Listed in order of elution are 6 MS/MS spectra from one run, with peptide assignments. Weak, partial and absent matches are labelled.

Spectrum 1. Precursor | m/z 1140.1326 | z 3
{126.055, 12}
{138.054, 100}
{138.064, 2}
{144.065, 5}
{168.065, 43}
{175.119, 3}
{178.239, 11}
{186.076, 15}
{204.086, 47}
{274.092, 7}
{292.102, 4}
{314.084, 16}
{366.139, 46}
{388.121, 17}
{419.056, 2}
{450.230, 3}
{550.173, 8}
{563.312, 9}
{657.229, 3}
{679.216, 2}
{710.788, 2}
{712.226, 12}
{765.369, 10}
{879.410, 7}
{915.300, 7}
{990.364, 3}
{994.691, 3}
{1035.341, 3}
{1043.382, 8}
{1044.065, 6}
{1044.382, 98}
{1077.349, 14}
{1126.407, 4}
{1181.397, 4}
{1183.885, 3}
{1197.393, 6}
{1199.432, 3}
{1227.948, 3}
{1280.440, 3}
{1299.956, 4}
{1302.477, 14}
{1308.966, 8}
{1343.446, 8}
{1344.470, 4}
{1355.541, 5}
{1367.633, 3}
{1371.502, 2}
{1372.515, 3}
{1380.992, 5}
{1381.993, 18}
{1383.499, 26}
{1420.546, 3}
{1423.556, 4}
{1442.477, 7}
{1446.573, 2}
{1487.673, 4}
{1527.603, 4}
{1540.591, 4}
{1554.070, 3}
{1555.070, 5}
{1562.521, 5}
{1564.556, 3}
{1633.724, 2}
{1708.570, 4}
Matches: no reliable match
Precursor neutral mass: 3417.376 Da

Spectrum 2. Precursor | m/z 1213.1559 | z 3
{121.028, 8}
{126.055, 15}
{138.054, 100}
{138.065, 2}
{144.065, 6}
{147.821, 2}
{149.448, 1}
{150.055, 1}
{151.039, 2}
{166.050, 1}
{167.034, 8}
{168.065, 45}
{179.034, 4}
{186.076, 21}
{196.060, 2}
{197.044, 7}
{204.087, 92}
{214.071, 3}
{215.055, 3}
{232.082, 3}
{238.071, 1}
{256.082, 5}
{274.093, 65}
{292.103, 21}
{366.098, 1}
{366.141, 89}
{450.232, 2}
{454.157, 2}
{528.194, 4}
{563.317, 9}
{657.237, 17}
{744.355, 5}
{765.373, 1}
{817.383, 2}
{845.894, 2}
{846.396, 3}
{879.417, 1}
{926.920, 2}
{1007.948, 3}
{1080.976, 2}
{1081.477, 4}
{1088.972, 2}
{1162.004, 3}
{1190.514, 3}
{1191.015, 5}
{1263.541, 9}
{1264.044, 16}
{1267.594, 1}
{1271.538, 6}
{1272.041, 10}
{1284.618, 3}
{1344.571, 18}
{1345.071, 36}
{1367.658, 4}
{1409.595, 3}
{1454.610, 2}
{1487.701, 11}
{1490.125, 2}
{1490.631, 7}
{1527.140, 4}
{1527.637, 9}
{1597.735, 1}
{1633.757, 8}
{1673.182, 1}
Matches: {"YKN(HexNAc4Hex5Fuc1NeuAc2)NSDISSTR via the M+2 peak": 0.90}
Precursor neutral mass: 3636.446 Da (M+2 peak)
Residues the ladder does not order: Y1-N3, S5-D6, S8-R11
Fragment ions:
y4	450.232
y5	563.317
y7	765.373
y8	879.417
b7-H2O	817.383
HexNAc fragment oxonium	138.054
HexNAc fragment oxonium	144.065
HexNAc-2H2O oxonium	168.065
HexNAc-H2O oxonium	186.076
HexNAc oxonium	204.087
NeuAc-H2O oxonium	274.093
NeuAc oxonium	292.103
HexHexNAc oxonium	366.141
Hex2HexNAc oxonium	528.194
HexHexNAcNeuAc oxonium	657.237
Y1++	744.355
Y2++	845.894
Y3++	926.920
Y4++	1007.948
Y5++	1088.972
Y0	1284.618
Y1	1487.701
Y1+Fuc	1633.757
Y2++ isotope	846.396

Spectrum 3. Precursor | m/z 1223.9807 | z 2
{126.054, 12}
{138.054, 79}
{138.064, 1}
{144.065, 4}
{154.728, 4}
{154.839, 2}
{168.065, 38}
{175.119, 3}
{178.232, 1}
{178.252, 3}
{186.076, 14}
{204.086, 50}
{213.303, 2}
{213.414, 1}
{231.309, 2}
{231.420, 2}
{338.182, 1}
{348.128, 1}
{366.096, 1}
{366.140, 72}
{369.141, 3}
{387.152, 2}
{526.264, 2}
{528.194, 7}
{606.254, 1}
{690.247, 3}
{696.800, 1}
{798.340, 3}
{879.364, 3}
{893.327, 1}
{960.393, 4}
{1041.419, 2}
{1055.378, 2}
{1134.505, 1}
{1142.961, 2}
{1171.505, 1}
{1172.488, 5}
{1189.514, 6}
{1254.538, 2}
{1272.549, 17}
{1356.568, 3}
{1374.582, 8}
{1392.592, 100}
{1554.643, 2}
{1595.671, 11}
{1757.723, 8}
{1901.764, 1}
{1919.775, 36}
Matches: {"EEQYN(HexNAc3Hex4)STYR": 0.90}
Precursor neutral mass: 2445.947 Da
Residues the ladder does not order: E1-Q3, Y4-N5, S6-T7
Fragment ions:
y1	175.119
y2	338.182
y4	526.264
b3	387.152
b3-H2O	369.141
HexNAc fragment oxonium	138.054
HexNAc fragment oxonium	144.065
HexNAc-2H2O oxonium	168.065
HexNAc-H2O oxonium	186.076
HexNAc oxonium	204.086
HexHexNAc oxonium	366.140
Hex2HexNAc oxonium	528.194
Y1++	696.800
Y2++	798.340
Y3++	879.364
Y4++	960.393
Y5++	1041.419
Y0	1189.514
Y1	1392.592
Y2	1595.671
Y3	1757.723
Y4	1919.775

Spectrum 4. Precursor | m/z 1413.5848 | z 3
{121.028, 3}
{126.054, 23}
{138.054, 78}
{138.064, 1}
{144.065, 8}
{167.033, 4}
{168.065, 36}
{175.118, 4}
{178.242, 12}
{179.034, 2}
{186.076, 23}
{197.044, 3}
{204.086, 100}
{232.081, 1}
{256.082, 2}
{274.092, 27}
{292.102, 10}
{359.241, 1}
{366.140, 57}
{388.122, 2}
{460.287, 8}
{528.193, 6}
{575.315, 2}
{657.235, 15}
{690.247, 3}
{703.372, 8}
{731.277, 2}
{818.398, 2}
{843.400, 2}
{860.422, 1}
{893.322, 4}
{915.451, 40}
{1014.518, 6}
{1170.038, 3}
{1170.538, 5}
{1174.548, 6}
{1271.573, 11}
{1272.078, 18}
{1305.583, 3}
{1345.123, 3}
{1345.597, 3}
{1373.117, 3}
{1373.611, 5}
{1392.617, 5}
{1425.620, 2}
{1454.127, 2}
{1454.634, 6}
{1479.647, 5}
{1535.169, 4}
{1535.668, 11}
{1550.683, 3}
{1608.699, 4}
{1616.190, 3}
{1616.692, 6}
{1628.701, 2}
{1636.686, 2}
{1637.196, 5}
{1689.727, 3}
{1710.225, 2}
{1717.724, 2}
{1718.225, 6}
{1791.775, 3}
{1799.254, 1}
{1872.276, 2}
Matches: {"GLTFQQN(HexNAc4Hex4Fuc1NeuAc1)ASSMC(cam)VPDQDTAIR via the M+2 peak": 0.90}
Precursor neutral mass: 4237.733 Da (M+2 peak)
Residues the ladder does not order: G1-N7, A19-I20
Fragment ions:
y1	175.118
y3	359.241
y4	460.287
y5	575.315
y6	703.372
y7	818.398
y8	915.451
y9	1014.518
y10	1174.548
y11	1305.583
y12	1392.617
y13	1479.647
y14	1550.683
b8	860.422
b15	1636.686
b8-NH3	843.400
a15	1608.699
HexNAc fragment oxonium	138.054
HexNAc fragment oxonium	144.065
HexNAc-2H2O oxonium	168.065
HexNAc-H2O oxonium	186.076
HexNAc oxonium	204.086
NeuAc-H2O oxonium	274.092
NeuAc oxonium	292.102
HexHexNAc oxonium	366.140
Hex2HexNAc oxonium	528.193
HexHexNAcNeuAc oxonium	657.235
Y0++	1170.038
Y1++	1271.573
Y2++	1373.117
Y3++	1454.127
Y4++	1535.169
Y5++	1616.190
Y0++ isotope	1170.538
Y1++ isotope	1272.078
Y2++ isotope	1373.611
Y3++ isotope	1454.634
Y4++ isotope	1535.668
Y5++ isotope	1616.692

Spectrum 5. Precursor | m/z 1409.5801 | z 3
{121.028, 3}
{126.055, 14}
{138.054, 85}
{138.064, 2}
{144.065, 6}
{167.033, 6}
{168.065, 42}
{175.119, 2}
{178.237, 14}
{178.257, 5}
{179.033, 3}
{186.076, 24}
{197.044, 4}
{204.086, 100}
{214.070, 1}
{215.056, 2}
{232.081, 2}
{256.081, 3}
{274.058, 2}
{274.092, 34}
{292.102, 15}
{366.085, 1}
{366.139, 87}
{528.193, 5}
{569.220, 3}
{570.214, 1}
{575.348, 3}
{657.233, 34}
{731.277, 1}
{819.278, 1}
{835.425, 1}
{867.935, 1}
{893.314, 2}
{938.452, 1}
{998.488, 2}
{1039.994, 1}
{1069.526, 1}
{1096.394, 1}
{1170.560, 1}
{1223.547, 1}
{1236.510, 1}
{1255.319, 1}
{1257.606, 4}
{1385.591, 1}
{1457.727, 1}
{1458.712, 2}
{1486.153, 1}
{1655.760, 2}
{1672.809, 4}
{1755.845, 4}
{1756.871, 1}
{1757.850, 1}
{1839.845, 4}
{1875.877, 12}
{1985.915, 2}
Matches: {"NTSISTAYMELSSLR carrying about 2554 Da of N-glycan of unsettled composition": 0.90}
Precursor neutral mass: 4225.718 Da
Fragment ions:
y1	175.119
y5	575.348
y7	835.425
y8	998.488
y9	1069.526
y10	1170.560
y11	1257.606
y13	1457.727
HexNAc fragment oxonium	138.054
HexNAc fragment oxonium	144.065
HexNAc-2H2O oxonium	168.065
HexNAc-H2O oxonium	186.076
HexNAc oxonium	204.086
NeuAc-H2O oxonium	274.092
NeuAc oxonium	292.102
HexHexNAc oxonium	366.139
Hex2HexNAc oxonium	528.193
HexHexNAcNeuAc oxonium	657.233
Y1++	938.452
Y2++	1039.994
Y0	1672.809
Y1	1875.877

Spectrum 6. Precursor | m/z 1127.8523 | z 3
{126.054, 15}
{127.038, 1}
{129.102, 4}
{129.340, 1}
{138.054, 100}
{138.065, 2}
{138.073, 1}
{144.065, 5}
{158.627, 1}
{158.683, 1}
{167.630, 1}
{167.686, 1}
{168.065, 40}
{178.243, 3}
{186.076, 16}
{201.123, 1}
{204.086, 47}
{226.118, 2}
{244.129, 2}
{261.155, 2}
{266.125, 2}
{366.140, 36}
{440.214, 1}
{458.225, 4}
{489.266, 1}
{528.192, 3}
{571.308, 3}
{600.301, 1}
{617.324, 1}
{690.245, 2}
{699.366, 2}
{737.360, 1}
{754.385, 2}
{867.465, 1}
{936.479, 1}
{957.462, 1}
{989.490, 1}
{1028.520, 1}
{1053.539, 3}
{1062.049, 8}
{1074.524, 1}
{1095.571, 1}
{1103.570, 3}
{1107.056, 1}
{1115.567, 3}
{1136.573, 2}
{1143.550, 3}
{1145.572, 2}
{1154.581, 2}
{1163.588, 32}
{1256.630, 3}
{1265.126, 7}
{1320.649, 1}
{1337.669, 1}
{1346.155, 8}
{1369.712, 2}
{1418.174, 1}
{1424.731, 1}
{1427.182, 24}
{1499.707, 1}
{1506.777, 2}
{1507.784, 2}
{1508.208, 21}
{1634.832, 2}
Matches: {"VDKDLQSLEDILHQVEN(HexNAc3Hex4)K via the M+1 peak": 0.90}
Precursor neutral mass: 3380.535 Da (M+1 peak)
Residues the ladder does not order: V1-D4, S7-E9, V15-E16, N17-K18
Fragment ions:
y2	261.155
y4	489.266
y5	617.324
y6	754.385
y7	867.465
y9	1095.571
y12	1424.731
b4	458.225
b5	571.308
b6	699.366
b9	1028.520
b10	1143.550
b11	1256.630
b12	1369.712
b13	1506.777
b14	1634.832
y1-H2O	129.102
y2-NH3	244.129
y5-NH3	600.301
y6-NH3	737.360
b4-H2O	440.214
HexNAc fragment oxonium	138.054
HexNAc fragment oxonium	144.065
HexNAc-2H2O oxonium	168.065
HexNAc-H2O oxonium	186.076
HexNAc oxonium	204.086
HexHexNAc oxonium	366.140
Hex2HexNAc oxonium	528.192
Y0++	1062.049
Y1++	1163.588
Y2++	1265.126
Y3++	1346.155
Y4++	1427.182
Y5++	1508.208
internal SL	201.123
internal HQ	266.125
b13 isotope	1507.784

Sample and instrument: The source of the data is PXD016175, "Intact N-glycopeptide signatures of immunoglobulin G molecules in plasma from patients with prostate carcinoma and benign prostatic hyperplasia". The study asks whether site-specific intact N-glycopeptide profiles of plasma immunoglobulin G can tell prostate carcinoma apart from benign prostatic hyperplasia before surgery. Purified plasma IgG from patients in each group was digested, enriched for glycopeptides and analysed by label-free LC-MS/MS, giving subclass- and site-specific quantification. The sample: organism: Homo sapiens; material: blood plasma, purified IgG; clinical group: prostate carcinoma; extract: HILIC N-glycopeptide enrichment. Protease: trypsin. Spectra were acquired by HCD fragmentation; the instrument was Orbitrap Fusion Lumos.